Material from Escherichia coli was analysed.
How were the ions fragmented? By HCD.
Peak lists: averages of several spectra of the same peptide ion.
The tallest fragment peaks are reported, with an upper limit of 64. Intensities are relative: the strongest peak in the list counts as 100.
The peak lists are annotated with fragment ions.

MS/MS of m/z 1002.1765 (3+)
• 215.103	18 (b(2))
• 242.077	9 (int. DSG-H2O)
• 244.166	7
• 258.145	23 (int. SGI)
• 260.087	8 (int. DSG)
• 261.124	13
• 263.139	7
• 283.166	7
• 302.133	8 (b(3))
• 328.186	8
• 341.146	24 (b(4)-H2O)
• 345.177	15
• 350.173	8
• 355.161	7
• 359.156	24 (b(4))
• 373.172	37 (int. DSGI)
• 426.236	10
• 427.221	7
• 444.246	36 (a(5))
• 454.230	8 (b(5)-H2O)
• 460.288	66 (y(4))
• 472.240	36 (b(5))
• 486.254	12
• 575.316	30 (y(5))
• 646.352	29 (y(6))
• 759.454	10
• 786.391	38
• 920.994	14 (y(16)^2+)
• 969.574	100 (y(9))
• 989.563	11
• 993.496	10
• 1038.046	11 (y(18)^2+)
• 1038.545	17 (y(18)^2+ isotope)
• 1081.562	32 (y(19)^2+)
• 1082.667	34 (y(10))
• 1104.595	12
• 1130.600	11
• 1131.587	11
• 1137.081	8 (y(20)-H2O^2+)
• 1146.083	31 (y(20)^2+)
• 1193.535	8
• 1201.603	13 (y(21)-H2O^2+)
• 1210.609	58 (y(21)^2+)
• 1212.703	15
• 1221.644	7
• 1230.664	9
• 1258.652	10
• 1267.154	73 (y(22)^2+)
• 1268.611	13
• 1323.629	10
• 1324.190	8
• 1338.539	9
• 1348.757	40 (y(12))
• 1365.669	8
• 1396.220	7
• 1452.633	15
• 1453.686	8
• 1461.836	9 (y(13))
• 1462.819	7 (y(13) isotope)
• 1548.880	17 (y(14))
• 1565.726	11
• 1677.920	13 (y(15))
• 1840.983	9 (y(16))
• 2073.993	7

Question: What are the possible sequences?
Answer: {"VDSGIIEESAYYESLHELPLIAN[Deamidated]TIAR": "99%"}

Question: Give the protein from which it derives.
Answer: Ketol-acid reductoisomerase (NADP(+)) (ilvC, P05793), residues 377 to 403.

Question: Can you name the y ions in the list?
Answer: y4, y5, y6, y9, y10, y12, y13, y14, y15, y16, y18, y19, y20, y21 and y22.

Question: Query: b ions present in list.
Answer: b2, b3, b4 and b5.

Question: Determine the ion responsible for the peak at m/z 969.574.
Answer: m/z 969.574: y(9), the last 9 residues (PLIANTIAR), charge 1+.